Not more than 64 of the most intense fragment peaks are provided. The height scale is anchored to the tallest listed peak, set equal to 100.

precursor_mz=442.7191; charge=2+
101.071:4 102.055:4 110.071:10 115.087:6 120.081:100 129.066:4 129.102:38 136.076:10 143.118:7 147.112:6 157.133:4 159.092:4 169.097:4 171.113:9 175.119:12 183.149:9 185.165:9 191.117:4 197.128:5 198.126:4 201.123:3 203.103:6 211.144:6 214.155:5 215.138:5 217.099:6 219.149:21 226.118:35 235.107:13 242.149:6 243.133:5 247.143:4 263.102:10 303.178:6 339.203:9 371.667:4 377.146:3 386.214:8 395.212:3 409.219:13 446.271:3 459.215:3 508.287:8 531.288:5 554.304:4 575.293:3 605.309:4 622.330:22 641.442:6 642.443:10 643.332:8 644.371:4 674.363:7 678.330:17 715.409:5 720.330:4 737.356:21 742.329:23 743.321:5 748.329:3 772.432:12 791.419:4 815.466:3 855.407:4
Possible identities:
1) FDNVSFR [0.98]
Molecular formula: C40H57N11O12
Theoretical neutral mass: 883.4188 Da
Precursor error: +5.5 ppm
Intensity explained: 34%
Bonds covered: 5 of 6
Order not fixed by the main ion series: S5-F6
Marked peaks: 120.08 = immonium F, 622.33 = y5, 737.36 = y6, 409.22 = y3, 235.11 = a2, 175.12 = y1, 263.10 = b2, 508.29 = y4, 720.33 = y6-NH3, 605.31 = y5-NH3, 377.15 = b3

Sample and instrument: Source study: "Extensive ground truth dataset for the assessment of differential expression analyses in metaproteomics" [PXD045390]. Proteolysis was carried out with trypsin. Acquisition details: instrument Orbitrap Exploris 480, fragmentation HCD.